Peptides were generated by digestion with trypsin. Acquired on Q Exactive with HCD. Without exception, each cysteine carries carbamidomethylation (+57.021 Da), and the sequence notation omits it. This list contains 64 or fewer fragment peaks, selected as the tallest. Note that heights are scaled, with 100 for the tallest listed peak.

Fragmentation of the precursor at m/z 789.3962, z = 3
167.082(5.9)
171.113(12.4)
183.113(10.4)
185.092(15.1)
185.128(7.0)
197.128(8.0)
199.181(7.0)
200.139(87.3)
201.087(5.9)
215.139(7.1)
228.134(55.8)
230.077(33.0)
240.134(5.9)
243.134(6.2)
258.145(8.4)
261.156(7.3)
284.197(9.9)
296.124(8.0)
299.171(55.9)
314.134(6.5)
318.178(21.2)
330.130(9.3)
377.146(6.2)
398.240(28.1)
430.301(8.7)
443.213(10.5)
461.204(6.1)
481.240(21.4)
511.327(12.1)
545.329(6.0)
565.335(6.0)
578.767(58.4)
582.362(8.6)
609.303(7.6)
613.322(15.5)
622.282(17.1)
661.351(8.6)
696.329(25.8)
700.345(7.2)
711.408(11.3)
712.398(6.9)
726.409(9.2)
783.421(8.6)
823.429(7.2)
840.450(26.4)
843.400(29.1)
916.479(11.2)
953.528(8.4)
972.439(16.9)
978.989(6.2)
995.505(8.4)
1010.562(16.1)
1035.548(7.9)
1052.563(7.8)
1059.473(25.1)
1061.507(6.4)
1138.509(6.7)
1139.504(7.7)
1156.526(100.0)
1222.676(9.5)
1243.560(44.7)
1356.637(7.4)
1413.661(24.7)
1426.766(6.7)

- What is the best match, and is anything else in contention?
  #1 NIAVLAEEIGLSPSEFSQYGNK [fairly confident, 90%]

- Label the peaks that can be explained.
  1156.526: y10, 200.139: a2, 578.767: y10²⁺, 299.171: b3, 228.134: b2, 1243.560: y11, 843.400: y7, 398.240: b4, 840.450: b8, 696.329: y6, 1059.473: y9, 1413.661: y13, 481.240: y4, 318.178: y3, 622.282: y11²⁺, 972.439: y8, 1010.562: b10, 185.092: internal SP, 171.113: internal AV, 511.327: b5, 711.408: b7, 443.213: internal LAEE, 284.197: internal IAV, 330.130: internal AEE, 582.362: b6, 258.145: internal GLS, 953.528: b9, 296.124: internal PSE-H2O, 1139.504: y10-NH3, 609.303: y5, 1356.637: y12, 261.156: y2, 823.429: b8-NH3, 215.139: internal EI-CO, 185.128: internal IA, 1138.509: y10-H2O, 314.134: internal PSE, 1061.507: y20-NH3²⁺, 243.134: internal EI, 461.204: internal PSEF, 565.335: b6-NH3, 201.087: internal AE, 167.082: internal SP-H2O, 240.134: internal GLS-H2O

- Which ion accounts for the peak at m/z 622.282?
  m/z 622.282 is identified as y11²⁺, representing the last 11 residues (SPSEFSQYGNK), charge 2+.

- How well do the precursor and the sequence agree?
  Calc. m/z 789.4007, error -5.7 ppm.

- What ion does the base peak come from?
  m/z 1156.526 = y10; the last 10 residues (PSEFSQYGNK), charge 1+.

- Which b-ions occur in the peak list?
  b2, b3, b4, b5, b6, b7, b8, b9 and b10.